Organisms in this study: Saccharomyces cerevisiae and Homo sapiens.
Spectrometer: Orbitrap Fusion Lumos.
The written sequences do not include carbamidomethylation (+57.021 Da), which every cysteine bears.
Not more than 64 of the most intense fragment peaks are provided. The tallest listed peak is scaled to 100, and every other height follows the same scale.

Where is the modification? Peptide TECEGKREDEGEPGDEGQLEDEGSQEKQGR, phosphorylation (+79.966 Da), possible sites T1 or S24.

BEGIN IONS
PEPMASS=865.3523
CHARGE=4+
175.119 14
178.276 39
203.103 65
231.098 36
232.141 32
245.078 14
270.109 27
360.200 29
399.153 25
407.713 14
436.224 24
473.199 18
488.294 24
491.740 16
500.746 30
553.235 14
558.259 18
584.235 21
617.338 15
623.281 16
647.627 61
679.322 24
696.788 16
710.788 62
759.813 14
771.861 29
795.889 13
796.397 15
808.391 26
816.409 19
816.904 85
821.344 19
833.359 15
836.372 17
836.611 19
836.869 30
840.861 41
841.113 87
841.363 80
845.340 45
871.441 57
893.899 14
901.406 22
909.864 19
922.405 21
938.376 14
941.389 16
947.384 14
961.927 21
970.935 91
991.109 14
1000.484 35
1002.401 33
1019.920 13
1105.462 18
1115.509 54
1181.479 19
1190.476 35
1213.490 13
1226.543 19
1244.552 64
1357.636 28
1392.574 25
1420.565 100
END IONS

So it is S24: TECEGKREDEGEPGDEGQLEDEGS(ph)QEKQGR. Localization to S24 is in line with b12^2 at 710.788, b15^2 at 845.340 and b12 at 1420.565; localization to T1 is not.

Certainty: 99%
Annotation: b12 = 1420.565, y18-H3PO4^2 = 970.935, precursor-H3PO4^4+i = 841.113, precursor-H3PO4^4+2i = 841.363, a2 = 203.103, y11-H3PO4 = 1244.552, b12^2 = 710.788, y8-H3PO4 = 871.441, y10-H3PO4 = 1115.509, b15^2 = 845.340, precursor-H3PO4^4 = 840.861, b2 = 231.098, y9-H3PO4 = 1000.484, b18^2 = 1002.401, y2 = 232.141, y9-H3PO4^2 = 500.746, y14-H3PO4^2 = 771.861, y3 = 360.200, y12-H3PO4 = 1357.636, internal PGD = 270.109, internal EPGD = 399.153, a12 = 1392.574, y8-H3PO4^2 = 436.224, y4 = 488.294, y12-H3PO4^2 = 679.322, y17-H3PO4^2 = 922.405, internal PGDEGQ = 584.235, b16^2 = 909.864, b9 = 1105.462, y10-H3PO4^2 = 558.259, y5 = 617.338, b17^2 = 938.376, y16-H3PO4^2 = 893.899, y7-H3PO4^2 = 407.713, b9^2 = 553.235, y1 = 175.119, internal ED = 245.078, y10 = 1213.490, y18^2 = 1019.920